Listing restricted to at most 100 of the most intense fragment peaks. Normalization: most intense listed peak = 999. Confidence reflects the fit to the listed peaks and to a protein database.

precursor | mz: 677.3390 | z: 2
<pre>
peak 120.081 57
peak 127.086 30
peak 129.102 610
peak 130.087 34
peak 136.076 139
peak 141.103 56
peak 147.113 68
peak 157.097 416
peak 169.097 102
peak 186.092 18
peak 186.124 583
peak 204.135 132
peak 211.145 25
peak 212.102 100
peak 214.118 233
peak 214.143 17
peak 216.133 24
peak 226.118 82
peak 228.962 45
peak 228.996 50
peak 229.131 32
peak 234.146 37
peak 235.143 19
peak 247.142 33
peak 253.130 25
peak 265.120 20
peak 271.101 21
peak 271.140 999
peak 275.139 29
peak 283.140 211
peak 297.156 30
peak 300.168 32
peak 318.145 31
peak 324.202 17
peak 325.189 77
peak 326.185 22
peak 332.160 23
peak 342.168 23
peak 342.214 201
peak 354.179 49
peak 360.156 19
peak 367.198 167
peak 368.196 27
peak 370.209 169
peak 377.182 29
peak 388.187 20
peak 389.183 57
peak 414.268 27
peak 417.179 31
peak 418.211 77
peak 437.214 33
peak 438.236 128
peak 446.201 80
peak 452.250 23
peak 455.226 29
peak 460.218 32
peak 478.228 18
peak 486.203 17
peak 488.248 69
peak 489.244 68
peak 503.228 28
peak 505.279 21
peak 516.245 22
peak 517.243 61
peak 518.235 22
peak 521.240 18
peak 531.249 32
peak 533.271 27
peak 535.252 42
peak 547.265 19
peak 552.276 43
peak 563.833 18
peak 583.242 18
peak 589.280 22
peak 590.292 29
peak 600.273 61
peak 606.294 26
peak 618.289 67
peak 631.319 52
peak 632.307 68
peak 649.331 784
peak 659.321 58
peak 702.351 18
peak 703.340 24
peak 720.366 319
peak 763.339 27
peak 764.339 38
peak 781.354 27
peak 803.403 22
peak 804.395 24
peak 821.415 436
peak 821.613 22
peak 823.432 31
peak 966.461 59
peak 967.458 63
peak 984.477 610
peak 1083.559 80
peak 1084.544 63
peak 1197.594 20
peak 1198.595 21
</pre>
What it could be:
- GVNVYTAPNAYGK (90%)
Mods: none
Calculated mass: 1352.6725 Da
Error: -6.7 ppm
Intensity explained: 78%
Cleavages seen: 11 of 12
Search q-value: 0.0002
Order taken from the database: G1-V2
Fragment annotation:
a2 129.10
y1-NH3 130.09
immonium Y 136.08
int(AP-CO) 141.10
y1 147.11
b2 157.10
int(AP) 169.10
y2-H2O 186.12
y2 204.14
int(PN) 212.10
int(VN) 214.12
b3-H2O 253.13
int(YT) 265.12
b3 271.14
int(APN) 283.14
a4 342.21
int(APNA) 354.18
y3 367.20
b4 370.21
int(NVY) 377.18
y4 438.24
int(PNAY) 446.20
int(NVYT) 478.23
int(PNAYG) 503.23
a5 505.28
b5-NH3 516.25
b5 533.27
y5-NH3 535.25
y5 552.28
y11-H2O^2 590.29
y6-NH3 632.31
y6 649.33
y7-NH3 703.34
y7 720.37
y8-H2O 803.40
y8-NH3 804.40
y8 821.42
y9-H2O 966.46
y9-NH3 967.46
y9 984.48
y10 1083.56
y11 1197.59
y11 M+1 1198.60

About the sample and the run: Recorded for this sample: organism: Metallosphaera javensis; material: whole cells; treatment: none (host monoculture). For digestion, trypsin was used. Acquisition details: instrument Orbitrap Exploris 480, fragmentation HCD.